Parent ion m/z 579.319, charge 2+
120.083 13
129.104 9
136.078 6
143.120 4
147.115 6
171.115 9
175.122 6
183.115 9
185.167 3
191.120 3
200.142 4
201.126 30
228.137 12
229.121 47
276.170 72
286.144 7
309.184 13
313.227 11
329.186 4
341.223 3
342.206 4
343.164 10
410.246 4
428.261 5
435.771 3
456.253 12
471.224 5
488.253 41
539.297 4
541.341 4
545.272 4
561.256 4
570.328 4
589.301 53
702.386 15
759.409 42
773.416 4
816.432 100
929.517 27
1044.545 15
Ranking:
- LDLGGLTPDTR (very strong, 99%)
Modified residues: none | Chemical formula: C49H84N14O18 | Calculated monoisotopic mass: 1156.6088 Da | Cleavages seen: 9 of 10 | Order taken from the database: P8-D9
Interpreted peaks:
175.122	y1
276.170	y2
488.253	y4
589.301	y5
702.386	y6
759.409	y7
816.432	y8
929.517	y9
1044.545	y10
229.121	b2
342.206	b3
456.253	b5
471.224	y4-NH3
201.126	a2
143.120	int(LG-CO)
171.115	int(LG)
228.137	int(LGG)
286.144	int(DLG)
329.186	int(GGLT)
341.223	int(LGGL)
343.164	int(DLGG)

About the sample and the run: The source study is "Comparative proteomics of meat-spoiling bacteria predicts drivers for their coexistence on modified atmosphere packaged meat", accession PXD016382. Protease used: trypsin. Data were collected with HCD fragmentation on Q Exactive HF-X.